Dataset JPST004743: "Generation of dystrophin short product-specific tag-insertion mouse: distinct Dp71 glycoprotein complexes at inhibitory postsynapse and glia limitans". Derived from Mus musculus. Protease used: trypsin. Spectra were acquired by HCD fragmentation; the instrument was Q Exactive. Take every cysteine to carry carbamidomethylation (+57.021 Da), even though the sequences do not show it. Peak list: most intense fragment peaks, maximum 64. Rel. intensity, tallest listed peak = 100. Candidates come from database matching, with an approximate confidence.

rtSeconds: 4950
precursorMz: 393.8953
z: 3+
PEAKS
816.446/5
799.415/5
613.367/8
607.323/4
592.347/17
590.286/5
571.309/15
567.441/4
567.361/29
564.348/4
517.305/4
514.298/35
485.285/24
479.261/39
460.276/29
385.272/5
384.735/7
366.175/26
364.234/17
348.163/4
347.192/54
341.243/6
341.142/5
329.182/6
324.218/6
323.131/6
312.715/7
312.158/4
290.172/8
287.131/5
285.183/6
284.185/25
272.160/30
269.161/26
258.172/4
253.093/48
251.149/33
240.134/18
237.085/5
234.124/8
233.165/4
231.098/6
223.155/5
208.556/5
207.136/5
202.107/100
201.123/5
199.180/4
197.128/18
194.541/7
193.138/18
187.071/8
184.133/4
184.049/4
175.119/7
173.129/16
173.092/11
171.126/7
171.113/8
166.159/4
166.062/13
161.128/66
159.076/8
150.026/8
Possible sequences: {"LLHDLQIGEK[Methyl]": "about even", "LLHDLQIGE[Methyl]K": "about even"}
Organism: Mus musculus
Measured neutral mass: 1178.664 Da
Peak identities (first sequence):
ion	m/z
y1+	161.128
a2+	199.180
b4++	240.134
y2-H2O+	272.160
y2+	290.172
y3-H2O+	329.182
y3+	347.192
b3+	364.234
internal LHD	366.175
y4+	460.276
b4+	479.261
a5+	564.348
y5-NH3+	571.309
b5+	592.347
y7-NH3+	799.415
y7+	816.446